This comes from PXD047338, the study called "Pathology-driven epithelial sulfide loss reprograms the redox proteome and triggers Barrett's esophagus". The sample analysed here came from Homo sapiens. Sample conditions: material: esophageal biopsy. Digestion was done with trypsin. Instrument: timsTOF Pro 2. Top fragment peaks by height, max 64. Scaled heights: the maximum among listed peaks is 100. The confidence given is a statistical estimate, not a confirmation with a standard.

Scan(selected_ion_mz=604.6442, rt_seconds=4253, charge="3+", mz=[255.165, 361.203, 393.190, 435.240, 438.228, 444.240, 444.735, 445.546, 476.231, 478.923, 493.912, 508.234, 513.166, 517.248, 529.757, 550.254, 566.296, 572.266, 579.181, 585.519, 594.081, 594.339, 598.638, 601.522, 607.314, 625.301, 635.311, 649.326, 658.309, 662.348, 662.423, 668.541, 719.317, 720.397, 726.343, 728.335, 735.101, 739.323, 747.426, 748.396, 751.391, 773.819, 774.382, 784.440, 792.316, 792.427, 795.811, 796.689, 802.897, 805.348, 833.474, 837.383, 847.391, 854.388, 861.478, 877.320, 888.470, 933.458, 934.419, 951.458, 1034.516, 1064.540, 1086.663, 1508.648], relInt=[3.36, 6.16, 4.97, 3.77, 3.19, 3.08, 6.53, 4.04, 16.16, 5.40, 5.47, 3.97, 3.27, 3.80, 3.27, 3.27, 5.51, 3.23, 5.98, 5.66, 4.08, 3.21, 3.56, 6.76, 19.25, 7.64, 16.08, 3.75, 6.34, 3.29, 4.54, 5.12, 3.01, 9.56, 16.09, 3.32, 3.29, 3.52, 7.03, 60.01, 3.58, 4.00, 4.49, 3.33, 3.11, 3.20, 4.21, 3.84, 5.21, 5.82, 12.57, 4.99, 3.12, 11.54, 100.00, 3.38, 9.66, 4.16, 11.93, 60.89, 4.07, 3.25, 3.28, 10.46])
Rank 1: YRDTVLLPQTSFPM(ox)K
Match confidence: 90%
Elemental formula: C82H130N20O24S
Precursor mass error: -9.9 ppm
Matched intensity: 57%
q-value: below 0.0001
Source protein: Isoleucine--tRNA ligase, mitochondrial (IARS2, Q9NSE4)
Location: 60-74
Precursor neutral mass: 1810.911 Da
Residues the ladder does not order: Y1-V5, P8-Q9, S11-K15
Labelled peaks: 861.478 [b7], 951.458 [y8], 748.396 [b6], 607.314 [a5], 476.231 [y8²⁺], 726.343 [y6], 635.311 [b5], 720.397 [a6], 625.301 [y5], 837.383 [y7-NH3], 751.391 [b13-NH3²⁺], 598.638 [prec-H2O³⁺], 662.348 [y6-CH4SO], 1064.540 [y9]